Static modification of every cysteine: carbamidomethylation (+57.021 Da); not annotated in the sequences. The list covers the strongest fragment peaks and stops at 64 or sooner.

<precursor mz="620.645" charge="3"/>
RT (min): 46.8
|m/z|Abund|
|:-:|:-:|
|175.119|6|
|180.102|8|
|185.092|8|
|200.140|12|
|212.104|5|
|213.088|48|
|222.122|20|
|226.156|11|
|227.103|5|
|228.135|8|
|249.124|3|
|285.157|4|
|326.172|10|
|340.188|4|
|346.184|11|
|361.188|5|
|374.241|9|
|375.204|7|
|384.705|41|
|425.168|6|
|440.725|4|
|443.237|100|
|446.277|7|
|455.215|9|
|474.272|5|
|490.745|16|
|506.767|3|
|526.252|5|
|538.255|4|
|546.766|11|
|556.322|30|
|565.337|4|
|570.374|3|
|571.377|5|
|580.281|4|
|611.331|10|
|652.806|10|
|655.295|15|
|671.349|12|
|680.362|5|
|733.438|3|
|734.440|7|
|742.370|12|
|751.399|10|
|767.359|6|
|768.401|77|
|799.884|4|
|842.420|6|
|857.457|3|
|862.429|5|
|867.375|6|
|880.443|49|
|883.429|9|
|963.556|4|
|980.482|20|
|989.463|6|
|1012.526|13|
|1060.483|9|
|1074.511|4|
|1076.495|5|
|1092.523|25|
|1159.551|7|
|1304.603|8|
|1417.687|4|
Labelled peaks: y1 +R at 175.119, y4 +GGG at 346.184, y5 +P at 443.237, y5++ at 222.122, y6 +L at 556.322, y7 +D at 671.349, y8 +P at 768.401, y8++ at 384.705, y9 +D at 883.429, y10 +P at 980.482, y10++ at 490.745, b2 +PK at 226.156, b5 +PEL at 565.337, b6 +D at 680.362, b7 +A at 751.399, b8 +E at 880.443, b8++ at 440.725, b10 +PD at 1092.523, b10++ at 546.766, b12 +PD at 1304.603, b12++ at 652.806, b13 +L at 1417.687, b8-H2O at 862.429, b10-H2O at 1074.511, b10-NH3++ at 538.255, internal PD-CO at 185.092, internal PGG at 212.104, internal PD at 213.088, internal PE at 227.103, internal PDL at 326.172, internal PEL at 340.188, internal PDPD at 425.168, internal PELD at 455.215, internal PELDA at 526.252, internal PELDAE at 655.295
Possible sequences:
1. PKPELDAEPDPDLPGGGR [very strong, 99%]
Chemical formula: C80H126N22O29
Explained intensity: 77%
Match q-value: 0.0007
Observed mass: 1858.913 Da
Order not shown by the fragments: P1-K2, P3-L5

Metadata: The sample under study is from Cricetulus griseus. A non-antibody-producing CHO-K1GS cell line was grown in shake flasks to compare the proteome of exponential and stationary growth phases. Cells were harvested at 96 h (exponential, n = 4 flasks) and at 168 h (stationary, n = 4 flasks) after seeding. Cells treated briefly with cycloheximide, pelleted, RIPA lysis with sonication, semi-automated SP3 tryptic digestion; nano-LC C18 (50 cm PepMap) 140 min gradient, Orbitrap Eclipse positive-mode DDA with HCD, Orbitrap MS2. Conditions of this sample: strain: CHO-K1GS (non-antibody producing); material: cell pellet; medium: CD FortiCHO with 4 mM L-glutamine; treatment: cycloheximide before harvest; dose: 100 µg/ml for 5 min; time: 96 h (exponential phase). Proteins were cut into peptides with trypsin. Instrument: Orbitrap Eclipse, HCD.